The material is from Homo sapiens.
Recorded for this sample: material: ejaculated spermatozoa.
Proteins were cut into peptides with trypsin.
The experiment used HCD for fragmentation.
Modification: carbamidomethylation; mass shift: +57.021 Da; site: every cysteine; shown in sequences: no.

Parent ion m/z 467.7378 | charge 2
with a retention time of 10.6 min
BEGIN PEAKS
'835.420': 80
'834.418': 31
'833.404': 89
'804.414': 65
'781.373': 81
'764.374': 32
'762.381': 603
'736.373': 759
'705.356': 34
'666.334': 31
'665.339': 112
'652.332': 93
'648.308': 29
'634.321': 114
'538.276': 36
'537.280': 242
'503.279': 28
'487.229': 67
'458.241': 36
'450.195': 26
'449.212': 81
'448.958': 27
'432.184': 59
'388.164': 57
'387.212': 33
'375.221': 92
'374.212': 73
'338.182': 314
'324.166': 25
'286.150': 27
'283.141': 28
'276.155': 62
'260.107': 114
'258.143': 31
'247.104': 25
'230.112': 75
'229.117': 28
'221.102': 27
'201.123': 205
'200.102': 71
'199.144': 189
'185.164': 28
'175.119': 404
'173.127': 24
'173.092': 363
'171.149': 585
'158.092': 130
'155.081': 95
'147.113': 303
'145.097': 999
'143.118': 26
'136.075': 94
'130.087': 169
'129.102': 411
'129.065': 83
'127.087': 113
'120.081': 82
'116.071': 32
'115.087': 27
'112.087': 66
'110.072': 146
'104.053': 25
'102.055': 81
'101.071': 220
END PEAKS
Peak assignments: {"147.113": "y(1) +K", "276.155": "y(2) +E", "375.221": "y(3) +V", "503.279": "y(4) +Q", "634.321": "y(5) +M", "705.356": "y(6) +A", "762.381": "y(7) +G", "833.404": "y(8) +A", "173.092": "b(2) +TA", "230.112": "b(3) +G", "432.184": "b(5) +AM", "129.102": "y(1)-H2O", "130.087": "y(1)-NH3", "258.143": "y(2)-H2O", "155.081": "b(2)-H2O", "283.141": "b(4)-H2O", "145.097": "a(2)", "200.102": "int(AGA)", "260.107": "int(GAM)", "388.164": "int(GAMQ)", "101.071": "imm. Q", "102.055": "imm. E", "104.053": "imm. M"}
Rank 1: TAGAMQVEK [firm, 99%]
Modifications: none | Elemental formula: C38H67N11O14S | Precursor mass error: +2.2 ppm | From protein: Coiled-coil domain-containing protein 158 (CCDC158, Q5M9N0) | Organism: Homo sapiens